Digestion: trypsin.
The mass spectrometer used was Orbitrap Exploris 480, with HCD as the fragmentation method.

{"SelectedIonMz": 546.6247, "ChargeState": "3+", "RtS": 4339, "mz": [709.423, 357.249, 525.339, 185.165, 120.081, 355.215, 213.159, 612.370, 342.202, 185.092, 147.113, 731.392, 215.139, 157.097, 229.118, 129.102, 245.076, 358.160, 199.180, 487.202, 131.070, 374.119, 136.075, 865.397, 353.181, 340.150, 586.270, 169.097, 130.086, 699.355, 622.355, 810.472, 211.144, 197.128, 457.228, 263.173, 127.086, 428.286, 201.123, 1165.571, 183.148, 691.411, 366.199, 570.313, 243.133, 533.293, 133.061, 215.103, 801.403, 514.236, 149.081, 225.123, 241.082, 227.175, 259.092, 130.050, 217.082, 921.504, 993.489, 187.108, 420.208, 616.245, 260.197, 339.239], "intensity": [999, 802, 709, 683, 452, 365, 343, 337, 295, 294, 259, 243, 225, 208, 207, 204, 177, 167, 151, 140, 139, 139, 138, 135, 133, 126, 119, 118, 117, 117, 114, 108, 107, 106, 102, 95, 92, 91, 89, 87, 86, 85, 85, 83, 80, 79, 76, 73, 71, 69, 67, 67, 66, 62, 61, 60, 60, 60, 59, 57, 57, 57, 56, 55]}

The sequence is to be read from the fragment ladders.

The uncharged mass of the precursor at m/z 546.6247 (3+) is 1636.852 Da.

For the y series, read from the C-terminus and start from water plus a proton (19.018):
y1 147.113: +128.095 = K
y2 260.197: +113.084 = L/I
y3 357.249: +97.052 = P
y4 428.286: +71.037 = A
y5 525.339: +97.053 = P
y6 612.370: +87.031 = S
y7 709.423: +97.053 = P
y8 810.472: +101.049 = T
The last y ion falls 827.39 short of MH+, which corresponds to an unassigned stretch

Here is the b series, read from the N-terminus and starting from a proton (1.007):
b2 213.159: +212.152 = perhaps L/I + V (order unknown)
b3 342.202: +129.043 = E
b5 570.313: +228.111 = perhaps D + L/I, or E + V, or M + P (order unknown)
b6 699.355: +129.042 = E

Between the cleavages of b 699.355 and y 810.472, by the precursor mass: 129.04 = E

Result: [gap 212.152]E[gap 228.111]EETPSPAPLK, incomplete where a mass is shown. I and L are not distinguished.

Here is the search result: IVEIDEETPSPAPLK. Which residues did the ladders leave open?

The gap of 212.152 is IV, calculated 212.152.
The gap of 228.111 is ID, calculated 228.111.
Calculated mass 1636.856 Da; observed 1636.852 Da.

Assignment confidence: confident, 99%
Fragment matches: y1-H2O 129.102; y1-NH3 130.086; y1 147.113; internal PS-CO 157.097; internal PA 169.097; internal PL-CO 183.148; internal PS 185.092; a2 185.165; internal VE-CO 201.123; internal PL 211.144; b2 213.159; internal EI-CO 215.139; internal DE-CO 217.082; internal EI-H2O 225.123; internal VE 229.118; internal EE-H2O 241.082; internal EI 243.133; internal DE 245.076; internal EE 259.092; y2 260.197; y5++ 263.173; y3-H2O 339.239; internal EID-H2O 340.150; b3 342.202; internal PSPA 353.181; y7++ 355.215; y3 357.249; internal EID 358.160; internal DEE 374.119; y4 428.286; internal VEID 457.228; internal EIDE 487.202; y5 525.339; b5 570.313; y6 612.370; y7-H2O 691.411; b6 699.355; y7 709.423; y8 810.472; y9-H2O 921.504; y11-H2O 1165.571